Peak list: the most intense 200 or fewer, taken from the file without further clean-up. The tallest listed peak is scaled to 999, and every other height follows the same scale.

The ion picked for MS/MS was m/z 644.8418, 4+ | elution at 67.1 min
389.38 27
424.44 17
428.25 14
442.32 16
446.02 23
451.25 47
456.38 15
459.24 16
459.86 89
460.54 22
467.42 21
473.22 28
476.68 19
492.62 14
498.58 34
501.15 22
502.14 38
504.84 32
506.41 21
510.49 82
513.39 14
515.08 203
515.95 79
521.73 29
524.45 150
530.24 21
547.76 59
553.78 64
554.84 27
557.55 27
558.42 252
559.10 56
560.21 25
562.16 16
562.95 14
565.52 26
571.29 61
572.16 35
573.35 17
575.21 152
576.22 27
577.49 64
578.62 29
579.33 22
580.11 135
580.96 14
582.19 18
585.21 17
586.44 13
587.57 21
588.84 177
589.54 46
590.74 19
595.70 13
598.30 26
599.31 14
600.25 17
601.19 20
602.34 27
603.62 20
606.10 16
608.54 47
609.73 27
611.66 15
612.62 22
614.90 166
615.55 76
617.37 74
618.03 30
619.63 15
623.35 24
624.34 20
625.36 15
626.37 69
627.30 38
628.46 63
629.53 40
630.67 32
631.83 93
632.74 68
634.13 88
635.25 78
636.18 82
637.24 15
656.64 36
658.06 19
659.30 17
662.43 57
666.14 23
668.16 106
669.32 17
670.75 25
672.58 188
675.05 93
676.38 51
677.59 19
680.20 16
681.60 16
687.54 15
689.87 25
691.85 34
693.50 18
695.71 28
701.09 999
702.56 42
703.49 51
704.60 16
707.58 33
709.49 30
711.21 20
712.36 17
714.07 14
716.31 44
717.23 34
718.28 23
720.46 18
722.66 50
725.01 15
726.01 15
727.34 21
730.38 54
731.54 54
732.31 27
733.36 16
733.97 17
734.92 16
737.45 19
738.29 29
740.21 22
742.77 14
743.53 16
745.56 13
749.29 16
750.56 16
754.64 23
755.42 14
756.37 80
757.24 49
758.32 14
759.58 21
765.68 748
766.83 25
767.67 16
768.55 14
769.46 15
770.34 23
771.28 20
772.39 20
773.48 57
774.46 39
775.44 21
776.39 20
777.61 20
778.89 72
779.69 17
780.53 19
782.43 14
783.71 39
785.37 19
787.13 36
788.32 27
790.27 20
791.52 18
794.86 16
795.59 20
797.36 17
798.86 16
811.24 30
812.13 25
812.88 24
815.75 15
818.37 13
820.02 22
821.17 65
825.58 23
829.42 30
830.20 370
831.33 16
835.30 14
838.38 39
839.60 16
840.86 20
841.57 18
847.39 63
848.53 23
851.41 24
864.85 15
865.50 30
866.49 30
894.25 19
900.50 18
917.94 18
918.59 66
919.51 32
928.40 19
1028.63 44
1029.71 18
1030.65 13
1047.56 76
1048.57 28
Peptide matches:
  KLFSVTGNAEEGDLSPELAAIMKR (99%)
PTMs: none | Theoretical neutral mass: 2575.3316 Da | Error: +2.5 ppm | Intensity explained: 44% | Residues whose order the peaks leave open: K1-V5, G7-A9, L14-S15, P16-R24
What each peak is:
y13^2	701.09
y14^2	765.68
y15^2	830.20
y10^2 or b5-NH3	558.42
y9^2	515.08
y12^2	672.58
b11^2	588.84
y11^2	614.90
b5	575.21
b10^2	524.45
y19^3	668.16
b13^2	675.05
b9^2	459.86
y14-H2O^2	756.37
b10	1047.56
b9	918.59
b6	676.38
y9	1028.63
b9 iso1	919.51
b10 iso1	1048.57
b5 iso1	576.22
y9 iso1	1029.71

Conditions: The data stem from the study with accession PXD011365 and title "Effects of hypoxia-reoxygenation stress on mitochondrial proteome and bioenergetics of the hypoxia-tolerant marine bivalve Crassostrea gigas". The sample originates from Magallana gigas. Cleavage enzyme: trypsin. Fragmentation mode: CID. Fragment tolerance: 0.5 m/z.